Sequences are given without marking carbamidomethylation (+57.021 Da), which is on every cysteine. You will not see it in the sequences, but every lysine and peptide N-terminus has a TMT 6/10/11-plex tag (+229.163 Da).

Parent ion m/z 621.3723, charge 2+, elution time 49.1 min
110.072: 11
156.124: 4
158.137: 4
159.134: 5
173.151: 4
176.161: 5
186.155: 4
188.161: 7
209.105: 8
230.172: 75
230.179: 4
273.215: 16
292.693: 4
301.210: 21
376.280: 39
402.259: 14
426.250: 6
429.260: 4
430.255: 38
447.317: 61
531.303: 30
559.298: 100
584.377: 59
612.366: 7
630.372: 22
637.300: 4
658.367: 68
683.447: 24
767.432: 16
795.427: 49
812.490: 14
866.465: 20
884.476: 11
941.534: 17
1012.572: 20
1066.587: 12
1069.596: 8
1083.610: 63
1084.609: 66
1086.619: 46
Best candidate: AEEVHAK - 99%
Monoisotopic mass: 1240.7181 Da | Matched intensity: 72% | Cleavages seen: 6 of 6 | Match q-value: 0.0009 | Source protein: Rubrerythrin (Dhaf_2295, B8FT92) | Species: Desulfitobacterium hafniense | Measured neutral mass: 1240.730 Da | Order not shown by the fragments: none
Assignments: immonium H 110.072 | int. HA 209.105 | whole tag 230.172 | a1 273.215 | b1 301.210 | y1 376.280 | a2 402.259 | b2 430.255 | y2 447.317 | a3 531.303 | b3 559.298 | y3 584.377 | parent-H2O^2 612.366 | a4 630.372 | b4 658.367 | y4 683.447 | a5 767.432 | b5 795.427 | y5 812.490 | b6 866.465 | y6 941.534

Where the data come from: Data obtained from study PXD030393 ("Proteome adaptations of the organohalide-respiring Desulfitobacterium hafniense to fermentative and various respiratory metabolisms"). Organism: Desulfitobacterium hafniense DCB-2. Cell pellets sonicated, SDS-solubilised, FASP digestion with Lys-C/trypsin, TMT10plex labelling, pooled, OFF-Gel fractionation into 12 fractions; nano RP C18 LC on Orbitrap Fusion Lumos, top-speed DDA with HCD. Recorded for this sample: strain: DCB-2; material: cells; extract: OFF-Gel peptide fraction; fraction: 05. Proteolysis: trypsin. The instrument in this experiment was Orbitrap Fusion Lumos; ions were fragmented by HCD.